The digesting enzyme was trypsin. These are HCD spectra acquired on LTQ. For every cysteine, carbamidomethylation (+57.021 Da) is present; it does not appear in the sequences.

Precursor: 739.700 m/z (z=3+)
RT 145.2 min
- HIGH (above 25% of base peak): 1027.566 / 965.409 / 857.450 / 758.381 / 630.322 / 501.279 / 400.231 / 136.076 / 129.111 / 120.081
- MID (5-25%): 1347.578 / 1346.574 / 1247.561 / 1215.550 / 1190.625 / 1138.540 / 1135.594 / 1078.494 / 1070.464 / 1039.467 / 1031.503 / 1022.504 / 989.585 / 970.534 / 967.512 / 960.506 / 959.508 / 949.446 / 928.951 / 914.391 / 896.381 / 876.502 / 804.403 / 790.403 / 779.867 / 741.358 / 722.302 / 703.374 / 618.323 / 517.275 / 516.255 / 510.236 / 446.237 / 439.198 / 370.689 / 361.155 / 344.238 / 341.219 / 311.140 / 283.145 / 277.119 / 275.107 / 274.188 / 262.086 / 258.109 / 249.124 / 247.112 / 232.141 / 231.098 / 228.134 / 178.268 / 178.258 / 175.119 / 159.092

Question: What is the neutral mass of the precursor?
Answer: The m/z less the proton mass (1.00728), all multiplied by 3, is 2216.078 Da.

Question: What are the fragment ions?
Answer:
- 175.12: y1 +R
- 400.23: y3 +PQ
- 501.28: y4 +T
- 630.32: y5 +E
- 758.38: y6 +Q
- 857.45: y7 +V
- 970.53: y8 +L
- 1190.63: y10 +YG
- 311.14: b2 +FY
- 439.20: b3 +Q
- 510.24: b4 +A
- 914.39: b8
- 1247.56: b11 +LYG
- 741.36: y6-NH3
- 370.69: y6-H2O(2+)
- 896.38: b8-H2O
- 283.15: a2
- 228.13: int. VQ
- 231.10: int. ET
- 258.11: int. QE
- 341.22: int. LVQ
- 120.08: immonium F
- 136.08: immonium Y

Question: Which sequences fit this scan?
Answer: FYQASTSELYGLVQETPQR
Probability: 99%

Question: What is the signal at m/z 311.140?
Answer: Ion: b2. m/z: 311.140. Corresponds to the first 2 residues (FY), charge 1+.